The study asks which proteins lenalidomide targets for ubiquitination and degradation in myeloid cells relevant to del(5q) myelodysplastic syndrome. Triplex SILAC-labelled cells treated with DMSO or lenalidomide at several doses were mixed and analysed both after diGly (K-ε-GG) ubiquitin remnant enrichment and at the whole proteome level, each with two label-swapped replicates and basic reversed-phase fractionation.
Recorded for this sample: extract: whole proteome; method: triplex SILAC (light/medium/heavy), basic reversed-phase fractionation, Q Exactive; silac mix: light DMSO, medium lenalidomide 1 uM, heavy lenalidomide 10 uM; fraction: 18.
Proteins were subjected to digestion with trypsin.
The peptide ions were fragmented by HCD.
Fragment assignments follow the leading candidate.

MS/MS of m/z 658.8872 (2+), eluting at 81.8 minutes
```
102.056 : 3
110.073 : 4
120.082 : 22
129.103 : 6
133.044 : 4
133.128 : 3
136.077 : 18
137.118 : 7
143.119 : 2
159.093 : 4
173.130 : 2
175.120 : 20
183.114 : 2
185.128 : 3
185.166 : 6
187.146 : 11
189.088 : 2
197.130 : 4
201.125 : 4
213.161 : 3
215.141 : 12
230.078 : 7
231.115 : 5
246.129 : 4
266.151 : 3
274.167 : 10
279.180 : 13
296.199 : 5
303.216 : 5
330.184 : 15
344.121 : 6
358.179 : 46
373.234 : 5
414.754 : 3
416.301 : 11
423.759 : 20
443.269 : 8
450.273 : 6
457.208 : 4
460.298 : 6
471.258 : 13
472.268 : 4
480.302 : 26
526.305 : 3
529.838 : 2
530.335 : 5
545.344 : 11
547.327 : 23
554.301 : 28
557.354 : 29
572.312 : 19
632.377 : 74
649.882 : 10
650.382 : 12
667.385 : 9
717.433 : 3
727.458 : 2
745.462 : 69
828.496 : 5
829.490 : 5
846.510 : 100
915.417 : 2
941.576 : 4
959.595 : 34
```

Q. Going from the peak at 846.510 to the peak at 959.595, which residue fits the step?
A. Difference 113.085, in line with leucine or isoleucine (L/I) (residue mass 113.084).

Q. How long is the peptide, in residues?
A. 11 residues long.

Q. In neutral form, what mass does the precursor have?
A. The neutral mass is 1315.760 Da, from (m/z − 1.00728) × 2.

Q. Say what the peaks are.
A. y1 (175.120), y2 (303.216), y3 (416.301), y4 (545.344), y5 (632.377), y6 (745.462), y6^2+ (373.234), y7 (846.510), y7^2+ (423.759), y8 (959.595), y8^2+ (480.302), y9^2+ (529.838), b3 (358.179), b5 (572.312), y6-H2O (727.458), y7-H2O (828.496), y7-NH3 (829.490), y7-H2O^2+ (414.754), y8-H2O (941.576), b5-H2O (554.301), b6-H2O (667.385), a2 (231.115), a3 (330.184), precursor-H2O^2+ (649.882), int(LS-CO) (173.130), int(LS-H2O) (183.114), int(VL-CO) (185.166), int(LT-CO) (187.146), int(LT-H2O) (197.130), int(LS) (201.125), int(VL) (213.161), int(LT) (215.141), imm(E) (102.056), imm(F) (120.082), precursor-H2O^2+ 13C (650.382)

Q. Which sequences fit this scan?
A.
1. (pyro)-QFVLTLSELKR	99%